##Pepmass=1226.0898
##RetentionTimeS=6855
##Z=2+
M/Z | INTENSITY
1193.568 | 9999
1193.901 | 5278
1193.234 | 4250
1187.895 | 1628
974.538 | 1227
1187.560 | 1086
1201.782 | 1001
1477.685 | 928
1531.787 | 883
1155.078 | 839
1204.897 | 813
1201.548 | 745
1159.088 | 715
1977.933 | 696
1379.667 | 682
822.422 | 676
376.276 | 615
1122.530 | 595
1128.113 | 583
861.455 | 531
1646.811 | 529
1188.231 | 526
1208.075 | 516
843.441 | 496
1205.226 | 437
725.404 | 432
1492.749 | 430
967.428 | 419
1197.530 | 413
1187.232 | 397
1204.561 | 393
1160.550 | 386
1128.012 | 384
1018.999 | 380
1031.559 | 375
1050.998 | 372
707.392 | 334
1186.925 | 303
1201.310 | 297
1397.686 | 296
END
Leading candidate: [+229.1629]-DQSTSIIGSLGQDDS[+79.9663]FDK[+229.1629]
Estimated probability: 0.90
Modifications: a TMT 6/10/11-plex tag on the N-terminus, phosphorylation on S15 and a TMT 6/10/11-plex tag on K18
Monoisotopic mass: 2450.1620 Da
Error: +1.3 ppm
Cleavages seen: 6 of 17
Ions assigned: 376.276: y1, 861.455: b6, 974.538: b7, 1031.559: b8, 1531.787: b13, 1646.811: b14, 707.392: y4-H3PO4, 822.422: y5-H3PO4, 1122.530: y8-H3PO4, 1379.667: y11-H3PO4, 1492.749: y12-H3PO4, 843.441: b6-H2O, 1977.933: b17-H3PO4

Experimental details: Sampled organism(s): Plasmodium falciparum 3D7. The sample: strain: 3D7 DiCre PP7-HA:loxP; material: schizonts (saponin-lysed parasite pellet); medium: RPMI 1640 with Albumax II in human erythrocytes; extract: SMOAC phosphopeptide enrichment, basic reversed-phase fractionation; tmt channels: vehicle (DMSO) vs rapamycin-induced PP7 disruption, 5 each; fraction: fraction 4. Proteins were proteolysed with trypsin. Spectra were acquired by CID fragmentation; the instrument was Orbitrap Eclipse.